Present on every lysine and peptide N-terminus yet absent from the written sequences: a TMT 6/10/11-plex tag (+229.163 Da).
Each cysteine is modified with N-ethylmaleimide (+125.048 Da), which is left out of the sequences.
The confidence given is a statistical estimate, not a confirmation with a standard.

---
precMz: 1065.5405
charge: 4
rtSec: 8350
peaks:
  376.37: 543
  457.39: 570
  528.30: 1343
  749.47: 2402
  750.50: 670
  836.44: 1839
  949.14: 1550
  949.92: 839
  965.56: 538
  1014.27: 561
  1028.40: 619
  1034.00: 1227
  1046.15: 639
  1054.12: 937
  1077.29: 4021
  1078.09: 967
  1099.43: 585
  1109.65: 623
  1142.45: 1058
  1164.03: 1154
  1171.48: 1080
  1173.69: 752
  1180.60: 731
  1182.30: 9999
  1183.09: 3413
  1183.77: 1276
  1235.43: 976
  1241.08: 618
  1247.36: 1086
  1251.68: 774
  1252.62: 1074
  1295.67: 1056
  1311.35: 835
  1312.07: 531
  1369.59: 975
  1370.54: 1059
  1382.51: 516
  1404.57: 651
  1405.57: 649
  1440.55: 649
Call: QVAPLENGAAAEEEEEPIPPMSSYCLLAESPYIK
Chance of being right: 90%
Elemental formula: C184[13C]8H298N40[15N]2O62S2
Monoisotopic mass: 4258.1107 Da
Backbone bonds with an ion: 13 of 33
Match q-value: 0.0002
Protein match: AP-3 complex subunit delta-1 (Ap3d1, O54774)
Order not shown by the fragments: Q1-V2, P4-A9, P17-I18, P20-A28, P31-I33
Fragment assignments: [(376.37, "y1"), (749.47, "y4"), (836.44, "y5"), (965.56, "y6"), (1028.40, "y15++"), (1077.29, "y16++"), (1182.30, "y18++"), (1311.35, "y20++"), (457.39, "b2"), (528.30, "b3"), (1109.65, "b9"), (1180.60, "b10"), (1251.68, "b11"), (949.14, "b16++"), (1054.12, "b18++"), (750.50, "y4 isotope")]

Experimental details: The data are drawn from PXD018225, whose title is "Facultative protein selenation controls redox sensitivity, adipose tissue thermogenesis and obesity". In terms of species, the sample is from Mus musculus. Digestion protease: trypsin. Which instrument and fragmentation? LTQ Orbitrap Velos and CID. Expect fragment mass errors of up to 0.5 m/z.